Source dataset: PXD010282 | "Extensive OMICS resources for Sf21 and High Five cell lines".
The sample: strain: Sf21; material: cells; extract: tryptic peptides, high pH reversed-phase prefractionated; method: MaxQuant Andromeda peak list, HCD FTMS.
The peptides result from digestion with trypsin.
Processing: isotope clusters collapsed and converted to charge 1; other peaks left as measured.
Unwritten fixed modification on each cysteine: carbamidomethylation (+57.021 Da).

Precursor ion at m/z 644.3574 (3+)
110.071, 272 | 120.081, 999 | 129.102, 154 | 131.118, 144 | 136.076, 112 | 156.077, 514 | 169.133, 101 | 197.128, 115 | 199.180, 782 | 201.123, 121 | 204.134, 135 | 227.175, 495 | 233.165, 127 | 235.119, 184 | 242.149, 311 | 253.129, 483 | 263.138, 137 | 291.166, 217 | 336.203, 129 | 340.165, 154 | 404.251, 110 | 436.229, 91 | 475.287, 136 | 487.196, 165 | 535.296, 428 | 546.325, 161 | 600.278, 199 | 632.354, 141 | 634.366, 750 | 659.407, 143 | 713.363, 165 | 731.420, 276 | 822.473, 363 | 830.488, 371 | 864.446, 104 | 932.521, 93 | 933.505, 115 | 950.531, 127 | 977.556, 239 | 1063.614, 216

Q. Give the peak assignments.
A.
110.071	imm(H)
120.081	imm(F)
156.077	y1+
169.133	int(VP-CO)
197.128	int(VP)
199.180	int(LL-CO)
227.175	int(LL)
235.119	y2-H2O+
242.149	int(LQ)
253.129	y2+
336.203	b3+
340.165	y3+
487.196	y4+
535.296	b6+
600.278	y5+
634.366	b7+
713.363	y6+
731.420	b8+
830.488	b9+
977.556	b10+

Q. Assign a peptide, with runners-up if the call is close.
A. VVHAGAVPVFLQLLM[+15.9949]SPH, probability 99%

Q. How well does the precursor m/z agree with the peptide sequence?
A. That is an error of +0.3 ppm, since the calculated m/z is 644.3572.

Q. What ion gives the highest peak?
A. m/z 120.081: imm(F), the immonium ion of phenylalanine.

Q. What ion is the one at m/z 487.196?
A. Assignment for m/z 487.196: y4+, i.e. the last 4 residues (MSPH), charge 1+.

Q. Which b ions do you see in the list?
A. b3, b6, b7, b8, b9 and b10.